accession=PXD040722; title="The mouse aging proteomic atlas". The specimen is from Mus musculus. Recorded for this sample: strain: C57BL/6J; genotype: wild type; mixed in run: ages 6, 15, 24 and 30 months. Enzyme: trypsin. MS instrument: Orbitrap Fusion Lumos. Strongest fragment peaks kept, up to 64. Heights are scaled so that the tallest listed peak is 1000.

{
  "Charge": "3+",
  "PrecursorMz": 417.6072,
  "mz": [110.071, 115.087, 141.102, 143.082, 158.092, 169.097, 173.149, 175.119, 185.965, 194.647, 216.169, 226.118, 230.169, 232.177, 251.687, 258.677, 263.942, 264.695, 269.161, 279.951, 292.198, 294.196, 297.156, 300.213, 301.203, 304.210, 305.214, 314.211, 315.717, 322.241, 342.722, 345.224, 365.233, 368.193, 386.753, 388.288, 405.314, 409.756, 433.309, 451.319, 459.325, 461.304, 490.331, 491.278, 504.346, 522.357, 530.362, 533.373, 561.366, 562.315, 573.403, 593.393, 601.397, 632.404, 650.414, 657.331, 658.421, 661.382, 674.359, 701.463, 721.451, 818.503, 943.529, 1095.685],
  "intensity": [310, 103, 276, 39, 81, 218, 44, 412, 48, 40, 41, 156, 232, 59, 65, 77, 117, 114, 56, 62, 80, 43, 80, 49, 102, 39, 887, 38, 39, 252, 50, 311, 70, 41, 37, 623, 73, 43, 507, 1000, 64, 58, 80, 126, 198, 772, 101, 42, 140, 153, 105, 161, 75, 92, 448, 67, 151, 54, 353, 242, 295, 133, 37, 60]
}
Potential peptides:
1) (+304.21)-KPAGAAK(+304.21) (leaning)
2) K(+304.21)PAGAAK(+304.21) (doubtful)
Ions assigned under the best match:
451.319 → y1
522.357 → y2
593.393 → y3
650.414 → y4
721.451 → y5
818.503 → y6
409.756 → y6++
433.309 → b1
530.362 → b2
601.397 → b3
301.203 → b3++
658.421 → b4
365.233 → b5++
504.346 → y2-H2O
632.404 → y4-H2O
292.198 → b3-H2O++
405.314 → a1
573.403 → a3
226.118 → int PAG
297.156 → int PAGA
368.193 → int PAGAA
305.214 → cleaved tag